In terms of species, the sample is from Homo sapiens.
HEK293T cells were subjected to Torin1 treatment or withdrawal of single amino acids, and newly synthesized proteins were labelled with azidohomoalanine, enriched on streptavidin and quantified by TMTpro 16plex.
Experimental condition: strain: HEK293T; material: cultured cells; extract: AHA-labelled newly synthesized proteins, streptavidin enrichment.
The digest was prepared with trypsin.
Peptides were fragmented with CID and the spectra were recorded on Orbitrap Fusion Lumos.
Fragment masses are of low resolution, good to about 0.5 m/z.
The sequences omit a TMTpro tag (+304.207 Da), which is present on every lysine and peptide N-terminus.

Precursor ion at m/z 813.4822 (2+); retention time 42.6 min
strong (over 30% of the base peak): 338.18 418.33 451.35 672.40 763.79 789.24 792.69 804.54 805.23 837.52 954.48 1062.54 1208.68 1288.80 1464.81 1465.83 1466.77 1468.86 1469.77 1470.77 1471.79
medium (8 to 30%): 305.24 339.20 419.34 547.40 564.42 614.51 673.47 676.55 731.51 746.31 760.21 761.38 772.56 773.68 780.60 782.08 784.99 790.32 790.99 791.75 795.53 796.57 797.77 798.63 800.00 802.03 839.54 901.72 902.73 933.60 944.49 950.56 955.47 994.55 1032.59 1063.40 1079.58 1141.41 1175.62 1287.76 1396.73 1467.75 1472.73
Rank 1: IEELGSELK
Posterior probability: 99%
Modified residues: only the fixed ones
Intensity explained: 22%
Protein: DNA polymerase alpha subunit B (POLA2, Q14181)
Position in protein: 224-232
Protein's organism: Homo sapiens
Precursor neutral mass: 1624.950 Da
Residues whose order the peaks leave open: S6-E7
What each peak is:
y1 451.35
p-H2O²⁺ 804.54
y8 1208.68
y5 837.52
b7 1062.54
b1 418.33
y2 564.42
b8 1175.62
y4 780.60
y6 950.56
y7 1079.58
b6 or y6-NH3 933.60
b7+i 1063.40
b2 547.40